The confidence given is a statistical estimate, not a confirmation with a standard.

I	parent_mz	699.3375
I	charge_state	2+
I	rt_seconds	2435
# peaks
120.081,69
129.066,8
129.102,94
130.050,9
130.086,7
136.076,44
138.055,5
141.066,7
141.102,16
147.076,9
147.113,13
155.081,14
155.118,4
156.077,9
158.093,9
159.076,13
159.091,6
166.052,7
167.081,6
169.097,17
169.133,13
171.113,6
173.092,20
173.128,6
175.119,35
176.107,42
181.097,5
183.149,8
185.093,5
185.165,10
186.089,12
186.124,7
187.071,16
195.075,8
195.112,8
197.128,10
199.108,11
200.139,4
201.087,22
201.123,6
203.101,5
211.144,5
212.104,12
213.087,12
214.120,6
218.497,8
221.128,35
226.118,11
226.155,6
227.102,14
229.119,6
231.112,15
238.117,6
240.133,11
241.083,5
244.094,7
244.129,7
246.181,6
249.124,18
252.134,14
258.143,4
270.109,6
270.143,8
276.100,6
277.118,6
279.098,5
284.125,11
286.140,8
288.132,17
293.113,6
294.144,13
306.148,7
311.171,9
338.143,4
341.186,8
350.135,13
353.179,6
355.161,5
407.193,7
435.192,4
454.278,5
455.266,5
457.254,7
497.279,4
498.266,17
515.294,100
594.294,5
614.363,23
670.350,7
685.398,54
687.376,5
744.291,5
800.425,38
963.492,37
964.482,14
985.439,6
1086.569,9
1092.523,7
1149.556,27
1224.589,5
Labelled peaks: 120.081 -> imm(F), 136.076 -> imm(Y), 141.066 -> internal TG-H2O, 141.102 -> internal PA-CO, 155.081 -> internal AT-H2O, 158.093 -> y1-NH3, 159.076 -> internal TG, 169.097 -> internal PA, 169.133 -> internal VP-CO, 171.113 -> internal AV, 173.092 -> internal AT, 175.119 -> y1, 187.071 -> internal GE, 197.128 -> internal VP, 221.128 -> a2, 226.118 -> internal ATA-H2O, 231.112 -> b2-H2O, 244.129 -> internal ATA, 249.124 -> b2, 252.134 -> internal PAT-H2O, 270.143 -> internal PAT, 279.098 -> internal YD, 286.140 -> internal DAV, 288.132 -> b3-H2O, 293.113 -> internal EY, 306.148 -> b3, 350.135 -> internal GEY, 407.193 -> a4, 435.192 -> b4, 497.279 -> y5-H2O, 498.266 -> y5-NH3, 515.294 -> y5, 614.363 -> y6, 685.398 -> y7, 800.425 -> y8, 963.492 -> y9, 1149.556 -> y11
Rank 1: FTGEYDAVPATAR
ID confidence: 0.99
PTMs: none | Formula: C62H92N16O21 | Calculated monoisotopic mass: 1396.6623 Da | Error: -1.3 ppm | Explained intensity: 56% | Backbone bonds with an ion: 8 of 12 | Observed mass: 1396.660 Da | Residues whose order the peaks leave open: F1-T2, P9-A12

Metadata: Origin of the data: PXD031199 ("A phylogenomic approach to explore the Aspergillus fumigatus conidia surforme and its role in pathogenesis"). Protease: trypsin. Recorded on Q Exactive HF.